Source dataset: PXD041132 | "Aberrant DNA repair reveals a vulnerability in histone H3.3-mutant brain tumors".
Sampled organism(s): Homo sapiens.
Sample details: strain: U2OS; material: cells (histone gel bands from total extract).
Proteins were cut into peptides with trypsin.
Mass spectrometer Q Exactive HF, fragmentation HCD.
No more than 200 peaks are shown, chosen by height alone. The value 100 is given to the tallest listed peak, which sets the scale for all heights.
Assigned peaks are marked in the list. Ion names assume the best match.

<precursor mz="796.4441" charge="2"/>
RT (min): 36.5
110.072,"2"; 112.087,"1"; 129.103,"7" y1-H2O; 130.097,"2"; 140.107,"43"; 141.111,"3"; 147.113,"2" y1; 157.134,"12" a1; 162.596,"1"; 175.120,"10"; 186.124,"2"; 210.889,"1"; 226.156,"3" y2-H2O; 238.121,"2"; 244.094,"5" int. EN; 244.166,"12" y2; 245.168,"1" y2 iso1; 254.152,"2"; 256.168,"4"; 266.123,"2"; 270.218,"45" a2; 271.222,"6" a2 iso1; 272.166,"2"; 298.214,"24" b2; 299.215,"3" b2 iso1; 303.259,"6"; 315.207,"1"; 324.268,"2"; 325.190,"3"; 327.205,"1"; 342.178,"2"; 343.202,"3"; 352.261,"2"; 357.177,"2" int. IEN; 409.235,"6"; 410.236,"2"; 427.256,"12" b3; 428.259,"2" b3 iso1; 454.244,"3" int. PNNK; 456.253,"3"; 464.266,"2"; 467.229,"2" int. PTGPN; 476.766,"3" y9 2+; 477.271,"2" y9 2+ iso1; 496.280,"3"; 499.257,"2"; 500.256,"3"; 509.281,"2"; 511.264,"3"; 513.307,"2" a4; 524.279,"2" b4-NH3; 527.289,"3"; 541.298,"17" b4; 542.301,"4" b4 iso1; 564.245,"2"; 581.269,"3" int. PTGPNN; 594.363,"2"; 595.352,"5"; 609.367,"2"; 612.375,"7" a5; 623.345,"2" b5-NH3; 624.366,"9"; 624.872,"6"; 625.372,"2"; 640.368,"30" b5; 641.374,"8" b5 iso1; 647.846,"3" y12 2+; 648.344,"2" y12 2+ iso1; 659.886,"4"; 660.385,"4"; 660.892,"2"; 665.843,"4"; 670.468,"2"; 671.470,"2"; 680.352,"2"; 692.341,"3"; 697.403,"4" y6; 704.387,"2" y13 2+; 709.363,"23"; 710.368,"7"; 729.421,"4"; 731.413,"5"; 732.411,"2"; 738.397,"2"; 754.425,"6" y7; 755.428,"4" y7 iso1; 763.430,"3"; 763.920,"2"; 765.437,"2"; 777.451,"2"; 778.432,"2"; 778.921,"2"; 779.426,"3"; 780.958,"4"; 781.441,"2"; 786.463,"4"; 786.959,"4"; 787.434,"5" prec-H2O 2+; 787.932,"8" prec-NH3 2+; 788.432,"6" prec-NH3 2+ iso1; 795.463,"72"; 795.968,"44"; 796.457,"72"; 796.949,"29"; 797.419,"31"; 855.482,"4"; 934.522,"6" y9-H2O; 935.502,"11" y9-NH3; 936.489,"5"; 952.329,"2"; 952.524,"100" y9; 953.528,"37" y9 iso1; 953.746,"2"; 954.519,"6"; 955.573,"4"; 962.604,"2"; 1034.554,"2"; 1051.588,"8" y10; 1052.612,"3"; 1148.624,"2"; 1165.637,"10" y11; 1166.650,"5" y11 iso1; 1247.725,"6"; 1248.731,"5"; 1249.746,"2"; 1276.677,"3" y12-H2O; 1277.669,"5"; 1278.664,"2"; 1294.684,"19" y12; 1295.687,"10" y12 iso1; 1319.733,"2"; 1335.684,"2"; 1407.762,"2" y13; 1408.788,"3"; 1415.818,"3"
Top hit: K(+56.03)IENVPTGPNNKPK
Posterior probability: 0.90
Lower-ranked matches: none found
Mods: propionylation on K1
Mass error: +0.4 ppm
Explained intensity: 46%
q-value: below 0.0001
From protein: Peptidyl-prolyl cis-trans isomerase H (PPIH, O43447)
Position in protein: 153-166